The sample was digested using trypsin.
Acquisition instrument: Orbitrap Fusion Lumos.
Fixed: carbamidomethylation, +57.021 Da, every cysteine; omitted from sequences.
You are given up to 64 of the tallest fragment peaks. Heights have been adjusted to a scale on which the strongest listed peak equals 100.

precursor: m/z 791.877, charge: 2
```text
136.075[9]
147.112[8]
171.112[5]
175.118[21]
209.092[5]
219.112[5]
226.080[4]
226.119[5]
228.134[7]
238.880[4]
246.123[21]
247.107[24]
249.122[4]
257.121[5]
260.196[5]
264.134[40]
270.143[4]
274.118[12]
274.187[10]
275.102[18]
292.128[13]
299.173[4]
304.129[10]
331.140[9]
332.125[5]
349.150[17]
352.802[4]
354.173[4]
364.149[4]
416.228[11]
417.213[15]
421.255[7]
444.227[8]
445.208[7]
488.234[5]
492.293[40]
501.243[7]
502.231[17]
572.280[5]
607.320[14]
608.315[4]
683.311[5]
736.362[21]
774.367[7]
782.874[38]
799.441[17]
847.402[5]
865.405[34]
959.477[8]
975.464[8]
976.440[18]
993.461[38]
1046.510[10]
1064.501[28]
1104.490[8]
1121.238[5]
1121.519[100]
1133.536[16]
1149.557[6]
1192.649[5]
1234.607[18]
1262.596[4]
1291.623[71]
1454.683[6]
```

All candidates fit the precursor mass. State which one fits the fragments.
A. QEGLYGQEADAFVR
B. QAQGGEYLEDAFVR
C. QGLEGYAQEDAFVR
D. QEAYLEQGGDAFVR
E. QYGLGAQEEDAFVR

E fits best. Matched b and y ions stand at 7 for A, 9 for B, 10 for C, 7 for D and 17 for E.

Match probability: 0.99
Peak labels:
Y immonium 136.075
int(GL) 171.112
y1 175.118
int(AF) 219.112
int(GLG) 228.134
int(GAQ) 257.121
a2 264.134
b2-H2O 274.118
y2 274.187
b2-NH3 275.102
b2 292.128
int(GLGA) 299.173
b3-H2O 331.140
b3-NH3 332.125
b3 349.150
y3 421.255
b4-H2O 444.227
b4-NH3 445.208
y8-H2O++ 488.234
y4 492.293
b5-H2O 501.243
b5-NH3 502.231
b6-H2O 572.280
y5 607.320
y6 736.362
prec-H2O++ 782.874
b8 847.402
y7 865.405
b9 976.440
y8 993.461
y9 1064.501
y10-NH3 1104.490
y10 1121.519
y11 1234.607
y12 1291.623
y13 1454.683
Looks chimeric with: SSFESSCPQQWIK, 2+, precursor 792.36. Ions: y1 147.112, y2 260.196, y6 799.441, y7 959.477, y8 1046.510, y9 1133.536